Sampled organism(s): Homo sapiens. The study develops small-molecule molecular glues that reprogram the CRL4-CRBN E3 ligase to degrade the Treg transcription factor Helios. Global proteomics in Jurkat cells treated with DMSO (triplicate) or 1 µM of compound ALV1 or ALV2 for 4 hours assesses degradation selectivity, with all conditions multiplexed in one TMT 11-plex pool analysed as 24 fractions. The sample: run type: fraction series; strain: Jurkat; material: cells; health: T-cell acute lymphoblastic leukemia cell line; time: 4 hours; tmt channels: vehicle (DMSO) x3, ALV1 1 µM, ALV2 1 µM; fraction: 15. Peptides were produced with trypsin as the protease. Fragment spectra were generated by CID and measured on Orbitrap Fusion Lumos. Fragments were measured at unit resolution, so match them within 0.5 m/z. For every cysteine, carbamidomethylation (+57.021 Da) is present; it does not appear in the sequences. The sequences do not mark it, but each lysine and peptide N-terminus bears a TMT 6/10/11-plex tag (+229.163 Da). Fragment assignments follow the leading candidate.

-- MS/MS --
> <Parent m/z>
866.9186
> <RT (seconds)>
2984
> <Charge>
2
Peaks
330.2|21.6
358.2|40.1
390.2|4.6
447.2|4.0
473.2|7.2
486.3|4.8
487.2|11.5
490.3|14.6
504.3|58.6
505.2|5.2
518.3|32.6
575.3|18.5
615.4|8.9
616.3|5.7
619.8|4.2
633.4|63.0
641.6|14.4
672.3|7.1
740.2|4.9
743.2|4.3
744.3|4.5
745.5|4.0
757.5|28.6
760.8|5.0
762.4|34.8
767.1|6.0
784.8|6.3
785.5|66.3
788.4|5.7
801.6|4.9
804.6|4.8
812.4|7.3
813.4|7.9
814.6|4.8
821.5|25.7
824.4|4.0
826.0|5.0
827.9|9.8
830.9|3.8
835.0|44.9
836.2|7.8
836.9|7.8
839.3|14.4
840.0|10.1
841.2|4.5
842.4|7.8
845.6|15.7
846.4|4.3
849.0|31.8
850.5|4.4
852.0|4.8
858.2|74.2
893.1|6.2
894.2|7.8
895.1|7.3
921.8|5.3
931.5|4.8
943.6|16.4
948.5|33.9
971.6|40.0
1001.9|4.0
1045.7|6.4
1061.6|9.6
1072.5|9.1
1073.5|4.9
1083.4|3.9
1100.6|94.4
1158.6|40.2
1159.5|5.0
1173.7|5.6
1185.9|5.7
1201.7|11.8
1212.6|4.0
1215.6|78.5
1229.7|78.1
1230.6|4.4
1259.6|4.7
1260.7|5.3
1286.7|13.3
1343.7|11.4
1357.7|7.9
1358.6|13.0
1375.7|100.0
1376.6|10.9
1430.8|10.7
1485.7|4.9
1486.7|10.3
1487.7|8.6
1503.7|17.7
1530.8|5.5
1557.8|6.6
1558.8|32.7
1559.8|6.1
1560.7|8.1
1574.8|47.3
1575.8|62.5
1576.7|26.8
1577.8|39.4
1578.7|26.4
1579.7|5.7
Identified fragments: 1375.7 y13; 1100.6 b7; 1215.6 y12; 1229.7 b8; 858.2 precursor-18^2; 785.5 b5; 633.4 y7; 504.3 y6; 1158.6 y11; 358.2 b1; 971.6 b6; 762.4 y8; 948.5 y9; 1558.8 b13; 518.3 b2; 757.5 a5; 330.2 a1; 575.3 b3; 943.6 a6; 490.3 a2; 1286.7 b9; 1358.6 y13-17; 1201.7 a8; 487.2 y6-17; 1343.7 b10; 1376.6 y13 M+1; 1430.8 b11; 1061.6 y10; 615.4 y7-18; 1357.7 y13-18; 1559.8 b13 M+1; 1530.8 a13; 505.2 y6 M+1; 1159.5 y11 M+1; 486.3 y6-18; 931.5 y9-17; 390.2 y4; 744.3 y8-18; 1230.6 b8 M+1; 447.2 y5; 1212.6 b8-17
Candidate sequences:
#1 QCGPLWEEGGSGAR | 99%
Mods: only the fixed ones | Molecular formula: C70[13C]4H114N21[15N]O24S | Cleavages seen: 12 of 13 | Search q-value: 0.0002 | From protein: OTU domain-containing protein 3 (OTUD3, Q5T2D3) | Protein's organism: Homo sapiens | Precursor neutral mass: 1731.823 Da | Residues the ladder does not order: G12-A13